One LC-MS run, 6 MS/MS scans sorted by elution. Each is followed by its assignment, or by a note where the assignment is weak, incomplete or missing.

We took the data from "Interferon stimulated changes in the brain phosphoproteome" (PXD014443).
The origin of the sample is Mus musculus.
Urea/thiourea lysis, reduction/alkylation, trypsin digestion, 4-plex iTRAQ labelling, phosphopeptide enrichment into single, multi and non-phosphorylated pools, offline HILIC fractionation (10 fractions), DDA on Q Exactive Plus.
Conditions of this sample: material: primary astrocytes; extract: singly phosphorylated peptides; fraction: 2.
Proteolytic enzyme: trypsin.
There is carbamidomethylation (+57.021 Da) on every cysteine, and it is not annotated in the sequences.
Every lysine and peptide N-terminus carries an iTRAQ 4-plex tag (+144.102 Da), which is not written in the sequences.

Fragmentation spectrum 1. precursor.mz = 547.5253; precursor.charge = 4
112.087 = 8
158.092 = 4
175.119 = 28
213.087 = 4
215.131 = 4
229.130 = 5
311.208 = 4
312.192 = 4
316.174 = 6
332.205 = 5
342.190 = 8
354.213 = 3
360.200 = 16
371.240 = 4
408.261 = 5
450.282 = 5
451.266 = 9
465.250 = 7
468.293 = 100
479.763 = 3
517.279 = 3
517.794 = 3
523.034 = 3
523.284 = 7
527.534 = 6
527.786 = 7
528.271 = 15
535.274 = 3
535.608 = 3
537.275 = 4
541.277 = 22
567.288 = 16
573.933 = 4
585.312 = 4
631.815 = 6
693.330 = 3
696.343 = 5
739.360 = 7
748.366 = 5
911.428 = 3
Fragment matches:
y4: 468.29
y1: 175.12
b3: 360.20
b11-H2O 2+: 528.27
y4-NH3: 451.27
b3-H2O: 342.19
immonium R-NH3: 112.09
b9 2+: 465.25
a3: 332.21
y4-H2O: 450.28
y3: 371.24
y1-NH3: 158.09
b6: 585.31
b11 2+: 537.28
y3-NH3: 354.21
Potential peptides:
- GGTPAGSTRGSPT[+79.9663]RPNPPVR via the M+1 peak	90%
Modifications: phosphorylation on T13
Share of listed intensity explained: 61%
Precursor neutral mass: 2186.072 Da (M+1 peak)

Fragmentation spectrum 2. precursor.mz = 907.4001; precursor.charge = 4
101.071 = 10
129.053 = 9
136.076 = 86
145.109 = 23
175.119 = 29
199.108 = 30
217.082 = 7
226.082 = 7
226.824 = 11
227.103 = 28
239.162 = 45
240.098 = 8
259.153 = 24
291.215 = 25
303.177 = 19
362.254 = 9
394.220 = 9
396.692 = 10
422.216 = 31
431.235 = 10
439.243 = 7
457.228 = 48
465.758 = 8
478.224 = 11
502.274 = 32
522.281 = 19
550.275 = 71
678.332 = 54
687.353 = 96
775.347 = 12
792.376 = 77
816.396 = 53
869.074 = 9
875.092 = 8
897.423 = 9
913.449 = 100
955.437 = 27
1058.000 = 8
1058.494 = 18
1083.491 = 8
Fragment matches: none made
Potential peptides: unassigned
Precursor neutral mass: 3625.571 Da

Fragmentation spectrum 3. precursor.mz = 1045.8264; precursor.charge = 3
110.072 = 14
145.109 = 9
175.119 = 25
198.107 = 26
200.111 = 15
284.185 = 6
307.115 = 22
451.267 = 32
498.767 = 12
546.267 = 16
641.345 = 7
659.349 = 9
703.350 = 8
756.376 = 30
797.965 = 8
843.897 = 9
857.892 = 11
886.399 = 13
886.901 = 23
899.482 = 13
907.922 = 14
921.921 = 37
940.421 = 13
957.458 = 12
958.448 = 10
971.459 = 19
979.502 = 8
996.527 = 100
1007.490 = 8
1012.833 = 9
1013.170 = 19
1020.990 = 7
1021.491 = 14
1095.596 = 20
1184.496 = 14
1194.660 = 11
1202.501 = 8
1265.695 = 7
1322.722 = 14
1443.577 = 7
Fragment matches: none made
Potential peptides: not identified
Precursor neutral mass: 3134.457 Da

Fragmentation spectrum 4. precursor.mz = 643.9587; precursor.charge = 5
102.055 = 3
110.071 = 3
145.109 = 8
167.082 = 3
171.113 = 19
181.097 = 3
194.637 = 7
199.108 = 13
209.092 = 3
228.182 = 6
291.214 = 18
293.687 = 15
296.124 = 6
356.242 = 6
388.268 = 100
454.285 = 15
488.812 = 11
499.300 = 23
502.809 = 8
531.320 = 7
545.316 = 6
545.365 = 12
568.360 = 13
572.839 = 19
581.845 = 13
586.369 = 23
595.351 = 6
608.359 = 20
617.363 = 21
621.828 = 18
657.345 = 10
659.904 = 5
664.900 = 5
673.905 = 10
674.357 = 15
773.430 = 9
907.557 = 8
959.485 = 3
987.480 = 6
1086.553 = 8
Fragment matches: none made
Potential peptides: no peptide assigned
Precursor neutral mass: 3214.757 Da

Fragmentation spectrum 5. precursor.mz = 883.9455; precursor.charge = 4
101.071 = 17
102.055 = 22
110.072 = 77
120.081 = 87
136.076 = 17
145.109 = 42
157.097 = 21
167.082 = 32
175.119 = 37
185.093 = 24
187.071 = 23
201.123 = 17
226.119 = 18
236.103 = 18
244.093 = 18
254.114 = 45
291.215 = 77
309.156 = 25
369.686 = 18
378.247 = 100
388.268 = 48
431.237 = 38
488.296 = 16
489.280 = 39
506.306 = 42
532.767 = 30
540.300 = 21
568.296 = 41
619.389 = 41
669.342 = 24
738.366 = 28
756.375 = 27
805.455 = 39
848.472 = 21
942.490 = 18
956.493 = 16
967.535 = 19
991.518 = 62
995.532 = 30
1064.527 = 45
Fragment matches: none made
Potential peptides: unassigned
Precursor neutral mass: 3531.753 Da

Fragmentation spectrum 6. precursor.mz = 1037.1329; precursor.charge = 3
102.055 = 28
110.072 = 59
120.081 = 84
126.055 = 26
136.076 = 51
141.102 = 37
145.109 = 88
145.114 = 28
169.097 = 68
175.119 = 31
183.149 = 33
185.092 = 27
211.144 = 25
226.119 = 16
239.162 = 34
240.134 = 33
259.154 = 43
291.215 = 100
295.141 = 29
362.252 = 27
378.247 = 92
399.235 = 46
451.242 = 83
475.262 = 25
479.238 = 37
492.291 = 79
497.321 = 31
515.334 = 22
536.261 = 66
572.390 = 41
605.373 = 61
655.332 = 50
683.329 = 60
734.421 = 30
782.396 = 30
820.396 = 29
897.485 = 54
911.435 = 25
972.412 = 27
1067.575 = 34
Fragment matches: none made
Potential peptides: unassigned
Precursor neutral mass: 3108.377 Da